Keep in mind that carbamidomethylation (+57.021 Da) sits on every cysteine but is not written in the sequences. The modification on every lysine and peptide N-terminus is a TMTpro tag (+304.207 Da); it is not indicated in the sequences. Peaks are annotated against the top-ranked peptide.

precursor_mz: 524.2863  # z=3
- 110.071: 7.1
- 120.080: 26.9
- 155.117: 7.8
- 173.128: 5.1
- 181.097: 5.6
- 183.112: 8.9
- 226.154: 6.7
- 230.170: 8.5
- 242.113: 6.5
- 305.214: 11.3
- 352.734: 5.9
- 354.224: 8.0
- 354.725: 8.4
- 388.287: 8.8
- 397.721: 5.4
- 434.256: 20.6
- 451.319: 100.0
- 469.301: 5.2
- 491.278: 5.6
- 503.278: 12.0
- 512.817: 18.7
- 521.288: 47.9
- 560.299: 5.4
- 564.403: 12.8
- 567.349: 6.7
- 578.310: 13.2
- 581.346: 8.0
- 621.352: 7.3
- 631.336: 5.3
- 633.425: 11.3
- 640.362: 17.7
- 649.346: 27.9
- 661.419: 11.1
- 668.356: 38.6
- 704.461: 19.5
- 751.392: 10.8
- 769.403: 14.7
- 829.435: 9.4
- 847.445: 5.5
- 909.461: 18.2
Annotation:
451.319	y1 +K
564.403	y2 +L
434.256	b1 +E
521.288	b2 +S
668.356	b3 +F
769.403	b4 +T
633.425	y3-H3PO4
704.461	y4-H3PO4
352.734	y4-H3PO4++
503.278	b2-H2O
751.392	b4-H2O
909.461	b6-H3PO4
640.362	a3
120.080	imm(F)
305.214	cleaved tag
Candidate: ESFTAS[Phospho]LK
Confidence: near certain, 99%
PTMs: phosphorylation on S6
Error: +4.5 ppm
Intensity explained: 63%
Backbone bonds with an ion: 6 of 7
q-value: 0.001
From protein: Dystonin (DST, Q03001)
Organism: Homo sapiens
Measured neutral mass: 1569.837 Da
Order not fixed by the main ion series: A5-S6

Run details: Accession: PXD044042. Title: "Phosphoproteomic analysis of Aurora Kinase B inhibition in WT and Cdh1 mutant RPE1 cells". Sample species: Homo sapiens. The study asks how inhibition of Aurora kinase B with barasertib changes protein phosphorylation in wild-type and Cdh1 mutant RPE1 cells. Conditions were multiplexed with TMT16 labelling, and phosphopeptides were enriched and analysed; both runs hold the pooled labelled mix. Sample details: strain: RPE1; material: cells; tmt mix: wild type and Cdh1 mutant, barasertib and untreated. The proteins were cleaved with trypsin. Which instrument and fragmentation? Orbitrap Eclipse and HCD.